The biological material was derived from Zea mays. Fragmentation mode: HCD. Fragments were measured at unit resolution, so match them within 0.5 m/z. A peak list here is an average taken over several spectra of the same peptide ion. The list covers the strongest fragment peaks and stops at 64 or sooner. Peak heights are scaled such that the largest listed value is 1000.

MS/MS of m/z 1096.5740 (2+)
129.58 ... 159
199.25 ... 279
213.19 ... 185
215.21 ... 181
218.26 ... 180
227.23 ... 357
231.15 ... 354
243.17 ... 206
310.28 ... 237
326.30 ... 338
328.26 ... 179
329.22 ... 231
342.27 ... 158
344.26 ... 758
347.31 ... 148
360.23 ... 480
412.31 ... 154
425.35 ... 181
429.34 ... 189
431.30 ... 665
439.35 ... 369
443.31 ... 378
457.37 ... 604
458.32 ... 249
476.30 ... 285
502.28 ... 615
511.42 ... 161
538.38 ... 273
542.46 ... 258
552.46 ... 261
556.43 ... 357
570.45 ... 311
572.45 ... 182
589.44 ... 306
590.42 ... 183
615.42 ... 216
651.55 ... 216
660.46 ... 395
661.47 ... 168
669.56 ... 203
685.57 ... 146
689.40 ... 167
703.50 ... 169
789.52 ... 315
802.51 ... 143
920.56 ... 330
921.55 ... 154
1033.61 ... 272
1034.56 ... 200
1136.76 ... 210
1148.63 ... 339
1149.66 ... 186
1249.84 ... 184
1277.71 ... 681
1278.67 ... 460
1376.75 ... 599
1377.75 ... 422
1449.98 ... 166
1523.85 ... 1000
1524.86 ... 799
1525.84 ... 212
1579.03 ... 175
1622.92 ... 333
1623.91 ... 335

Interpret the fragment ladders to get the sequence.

At charge 2+, a precursor m/z of 1096.5740 gives a neutral mass of 2191.133 Da.

For the y series, read from the C-terminus and start from water plus a proton (19.018):
y2 218.26: +199.24 = a gap (could be A + K/Q, in either order)
y3 347.31: +129.05 = E
y4 476.30: +128.99 = E
y5 589.44: +113.14 = L/I
y6 660.46: +71.02 = A
y7 789.52: +129.06 = E
y8 920.56: +131.04 = M
y9 1033.61: +113.05 = L/I
y10 1148.63: +115.02 = D
y11 1277.71: +129.08 = E
y12 1376.75: +99.04 = V
y13 1523.85: +147.10 = F
y14 1622.92: +99.07 = V
MH+ - last y ion: 569.22 = unidentified residues

Reading from the N-terminal end, the b series starts at a proton (1.007):
b2 227.23: +226.22 = a gap (could be E + P, or L/I + L/I, in either order)
b3 328.26: +101.03 = T
b4 457.37: +129.11 = E
b5 570.45: +113.08 = L/I
b6 669.56: +99.11 = V

The steps fix [226.22]TELVFVEDLMEALEE[199.24], where a mass stands for residues that they leave open. I and L are not distinguished.

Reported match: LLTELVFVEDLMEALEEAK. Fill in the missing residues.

- LL: calculated 226.168, observed 226.22
- AK: calculated 199.132, observed 199.24
Whole peptide: calculated 2191.133 Da, measured 2191.133.

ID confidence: 99%
Fragment annotation:
| m/z | ion |
|---|---|
| 218.26 | y2 |
| 347.31 | y3 |
| 476.30 | y4 |
| 589.44 | y5 |
| 660.46 | y6 |
| 789.52 | y7 |
| 920.56 | y8 |
| 1033.61 | y9 |
| 1148.63 | y10 |
| 1277.71 | y11 |
| 1376.75 | y12 |
| 1523.85 | y13 |
| 1622.92 | y14 |
| 227.23 | b2 |
| 328.26 | b3 |
| 457.37 | b4 |
| 570.45 | b5 |
| 669.56 | b6 |
| 329.22 | y3-H2O |
| 572.45 | y5-NH3 |
| 310.28 | b3-H2O |
| 439.35 | b4-H2O |
| 552.46 | b5-H2O |
| 651.55 | b6-H2O |
| 199.25 | a2 |
| 429.34 | a4 |
| 542.46 | a5 |
| 661.47 | y6 iso1 |
| 921.55 | y8 iso1 |
| 1034.56 | y9 iso1 |
| 1149.66 | y10 iso1 |
| 1278.67 | y11 iso1 |
| 1377.75 | y12 iso1 |
| 1524.86 | y13 iso1 |
| 1623.91 | y14 iso1 |